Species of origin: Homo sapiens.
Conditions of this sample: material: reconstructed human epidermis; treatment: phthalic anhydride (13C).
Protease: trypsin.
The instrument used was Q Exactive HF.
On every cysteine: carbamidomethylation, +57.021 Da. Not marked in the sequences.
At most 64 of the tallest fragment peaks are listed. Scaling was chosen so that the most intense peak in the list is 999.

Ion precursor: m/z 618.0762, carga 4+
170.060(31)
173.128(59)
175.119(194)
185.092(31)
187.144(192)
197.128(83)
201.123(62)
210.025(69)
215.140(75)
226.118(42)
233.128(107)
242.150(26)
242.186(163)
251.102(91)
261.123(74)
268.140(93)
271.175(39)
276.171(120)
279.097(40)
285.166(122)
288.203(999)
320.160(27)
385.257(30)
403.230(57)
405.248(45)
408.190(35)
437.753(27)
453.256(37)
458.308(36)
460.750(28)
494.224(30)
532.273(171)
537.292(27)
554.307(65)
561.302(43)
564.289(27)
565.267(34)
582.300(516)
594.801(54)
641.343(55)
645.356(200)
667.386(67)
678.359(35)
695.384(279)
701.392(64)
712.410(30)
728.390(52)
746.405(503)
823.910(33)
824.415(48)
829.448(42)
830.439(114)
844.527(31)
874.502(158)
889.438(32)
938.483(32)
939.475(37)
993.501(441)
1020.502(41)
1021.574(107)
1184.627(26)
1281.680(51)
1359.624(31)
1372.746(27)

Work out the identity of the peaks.
  175.12 y1
  288.20 y2
  403.23 y3
  532.27 y4
  645.36 y5
  746.41 y6
  874.50 y7
  437.75 y7++
  1021.57 y8
  1184.63 y9
  1281.68 y10
  641.34 y10++
  823.91 y13++
  285.17 b2
  453.26 b4
  582.30 b5
  695.38 b6
  594.80 b10++
  271.18 y2-NH3
  728.39 y6-H2O
  268.14 b2-NH3
  564.29 b5-H2O
  565.27 b5-NH3
  678.36 b6-NH3
  460.75 b8-H2O++
  554.31 a5
  667.39 a6
  185.09 SP internal
  187.14 TI-CO internal
  197.13 TI-H2O internal
  215.14 TI internal
  233.13 PY-CO internal
  242.19 IK internal
  251.10 YS internal
  261.12 PY internal
  276.17 FK internal
  279.10 DY internal
  408.19 PYF internal
  494.22 KDYS internal
  824.42 y13++ 13C

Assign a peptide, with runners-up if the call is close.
{"QRPAEIKDYSPYFKTIEDLR": 0.99}

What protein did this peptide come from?
Keratin, type I cytoskeletal 14 (KRT14, P02533), residues 154 to 173.